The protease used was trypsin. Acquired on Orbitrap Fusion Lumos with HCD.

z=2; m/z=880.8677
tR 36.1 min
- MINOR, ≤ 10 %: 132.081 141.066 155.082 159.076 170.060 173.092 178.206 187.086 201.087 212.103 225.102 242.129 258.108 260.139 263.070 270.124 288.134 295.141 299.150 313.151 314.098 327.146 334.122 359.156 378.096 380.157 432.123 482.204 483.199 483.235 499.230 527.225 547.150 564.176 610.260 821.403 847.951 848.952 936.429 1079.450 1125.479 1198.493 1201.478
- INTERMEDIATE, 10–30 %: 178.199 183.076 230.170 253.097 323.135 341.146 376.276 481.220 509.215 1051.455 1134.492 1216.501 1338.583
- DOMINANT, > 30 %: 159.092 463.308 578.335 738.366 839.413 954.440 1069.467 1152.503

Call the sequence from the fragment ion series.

Precursor m/z 880.8677, charge 2+, neutral mass 1759.721 Da.

From the C-terminus, the y series, with water plus one proton (19.018) as its origin:
y1 376.276: +357.258 = K(+229.16)
y2 463.308: +87.032 = S
y3 578.335: +115.027 = D
y4 738.366: +160.031 = C(+57.02)
y5 839.413: +101.047 = T
y6 954.440: +115.027 = D
y7 1069.467: +115.027 = D
y8 1216.501: +147.034 = M(+15.99)
Gap between the last y ion and the whole peptide (MH+): 544.23 = a gap of unknown composition

We read the b series from the N-terminus, starting from a proton (1.007):
b2 201.087: +200.080 = maybe A + E; order not shown
b3 258.108: +57.021 = G
b4 359.156: +101.048 = T

From b 359.156, y 1216.501 and the neutral mass: 186.08 = W

What the steps support is [200.080 Da]GTWM(+15.99)DDTC(+57.02)DSK(+229.16); they leave the rest open.

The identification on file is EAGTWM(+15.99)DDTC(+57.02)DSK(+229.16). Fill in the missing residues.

The gap of 200.080 is EA, calculated 200.080.
Its calculated mass is 1759.723 Da, and the precursor gives 1759.721.

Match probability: 0.99
Ions assigned:
463.308: y2
1069.467: y7
1152.503: y8-CH4SO
839.413: y5
738.366: y4
954.440: y6
159.092: Imm-W
578.335: y3
376.276: y1
230.170: cleaved tag
1338.583: y9-CH4SO
341.146: b4-H2O
1216.501: y8
1051.455: y7-H2O
183.076: b2-H2O
936.429: y6-H2O
527.225: b5-H2O
821.403: y5-H2O
260.139: internal TW-CO
159.076: internal GT
334.122: internal WM(+15.99)
141.066: internal GT-H2O
173.092: a2
270.124: internal TW-H2O
1198.493: y8-H2O
378.096: internal M(+15.99)DD
288.134: internal TW
564.176: internal WM(+15.99)DD
258.108: b3
359.156: b4
263.070: internal M(+15.99)D
201.087: b2